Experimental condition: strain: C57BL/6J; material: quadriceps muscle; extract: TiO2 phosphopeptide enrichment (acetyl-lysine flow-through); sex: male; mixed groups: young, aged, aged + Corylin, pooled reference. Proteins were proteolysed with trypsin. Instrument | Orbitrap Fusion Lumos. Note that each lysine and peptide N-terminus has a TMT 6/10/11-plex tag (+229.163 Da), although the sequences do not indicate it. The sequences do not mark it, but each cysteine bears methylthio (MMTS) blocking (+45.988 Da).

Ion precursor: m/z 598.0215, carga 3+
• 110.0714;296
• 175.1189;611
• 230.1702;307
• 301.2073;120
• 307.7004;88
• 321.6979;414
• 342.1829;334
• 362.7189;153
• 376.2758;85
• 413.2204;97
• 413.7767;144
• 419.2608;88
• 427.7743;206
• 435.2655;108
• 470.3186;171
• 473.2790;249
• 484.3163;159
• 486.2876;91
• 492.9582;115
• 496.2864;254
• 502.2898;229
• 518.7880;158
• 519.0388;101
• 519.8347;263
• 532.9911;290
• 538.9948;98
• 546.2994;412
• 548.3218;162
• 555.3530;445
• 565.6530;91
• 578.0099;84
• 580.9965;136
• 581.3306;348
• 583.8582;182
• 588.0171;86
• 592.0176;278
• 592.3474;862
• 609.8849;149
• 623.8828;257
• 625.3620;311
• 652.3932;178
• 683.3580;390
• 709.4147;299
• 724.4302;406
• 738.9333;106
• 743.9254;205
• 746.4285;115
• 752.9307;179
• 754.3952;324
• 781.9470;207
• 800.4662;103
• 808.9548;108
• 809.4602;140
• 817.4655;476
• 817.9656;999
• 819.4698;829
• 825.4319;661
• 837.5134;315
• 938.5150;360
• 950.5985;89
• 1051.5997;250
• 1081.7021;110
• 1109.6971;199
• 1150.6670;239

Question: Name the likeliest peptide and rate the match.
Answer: AGQRVLIAAHGNSLR (secure)

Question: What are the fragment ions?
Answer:
mz,ion
592.3474,precursor-NH3 3+
825.4319,y8
175.1189,y1
555.3530,b9 2+
321.6979,b4 2+
546.2994,y5
724.4302,b5-NH3
683.3580,y6
938.5150,y9
342.1829,y6 2+
754.3952,y7
837.5134,b6-NH3
625.3620,b4-NH3
230.1702,cleaved tag
709.4147,b12 2+
110.0714,Imm-H
592.0176,precursor-H2O 3+
519.8347,b8 2+
623.8828,b10 2+
1051.5997,y10
1150.6670,y11
427.7743,b6 2+
743.9254,b13-H2O 2+
1109.6971,b9
752.9307,b13 2+
652.3932,b11 2+
484.3163,b7 2+
362.7189,b5-NH3 2+
301.2073,b1
746.4285,y14 2+
1081.7021,a9
800.4662,b14-H2O 2+
413.2204,y8 2+
486.2876,b3
950.5985,b7-NH3
419.2608,b6-NH3 2+

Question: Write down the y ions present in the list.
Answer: y1, y5, y6, y7, y8, y9, y10, y11 and y14.

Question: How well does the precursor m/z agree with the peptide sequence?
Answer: A theoretical m/z of 598.0216 puts the error at -0.2 ppm.